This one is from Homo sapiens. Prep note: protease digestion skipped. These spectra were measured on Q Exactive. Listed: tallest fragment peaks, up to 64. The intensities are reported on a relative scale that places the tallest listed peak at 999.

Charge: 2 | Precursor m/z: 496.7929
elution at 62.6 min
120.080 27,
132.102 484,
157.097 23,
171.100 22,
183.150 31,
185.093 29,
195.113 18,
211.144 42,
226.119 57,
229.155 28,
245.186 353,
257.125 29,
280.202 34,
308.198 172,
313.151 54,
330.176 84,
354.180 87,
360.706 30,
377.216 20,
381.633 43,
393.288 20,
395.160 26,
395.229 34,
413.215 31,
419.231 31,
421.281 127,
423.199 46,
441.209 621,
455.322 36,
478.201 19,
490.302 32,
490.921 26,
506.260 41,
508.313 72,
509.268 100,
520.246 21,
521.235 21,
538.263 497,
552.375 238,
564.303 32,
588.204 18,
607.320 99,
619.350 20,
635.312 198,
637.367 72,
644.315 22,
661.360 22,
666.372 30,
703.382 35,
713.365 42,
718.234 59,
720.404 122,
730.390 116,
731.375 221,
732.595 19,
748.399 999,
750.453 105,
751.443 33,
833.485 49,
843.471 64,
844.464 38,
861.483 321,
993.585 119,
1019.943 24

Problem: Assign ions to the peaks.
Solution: y(1) 132.102; a(2) 157.097; int(PL-CO) 183.150; b(2) 185.093; int(PP) 195.113; int(PL) 211.144; int(PQ) 226.119; y(2) 245.186; int(QQ) 257.125; int(PPL) 308.198; b(3) 313.151; int(PQQ) 354.180; a(4) 413.215; int(PPLL) 421.281; b(4)-H2O 423.199; b(4) 441.209; y(4) 455.322; b(5)-H2O 520.246; b(5)-NH3 521.235; b(5) 538.263; y(5) 552.375; a(6) 607.320; b(6) 635.312; a(7) 720.404; b(7)-H2O 730.390; b(7)-NH3 731.375; b(7) 748.399; a(8) 833.485; b(8)-H2O 843.471; b(8)-NH3 844.464; b(8) 861.483

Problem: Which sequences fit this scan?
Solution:
* SPQQPPLLL [99%]

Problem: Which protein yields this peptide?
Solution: Cyclin-dependent kinase 13 (CDK13, Q14004), residues 33 to 41.

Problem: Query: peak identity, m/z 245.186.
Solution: m/z 245.186 is assigned as y(2), that is, the last 2 residues (LL), charge 1+.

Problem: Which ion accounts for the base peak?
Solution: m/z 748.399 is assigned as b(7), that is, the first 7 residues (SPQQPPL), charge 1+.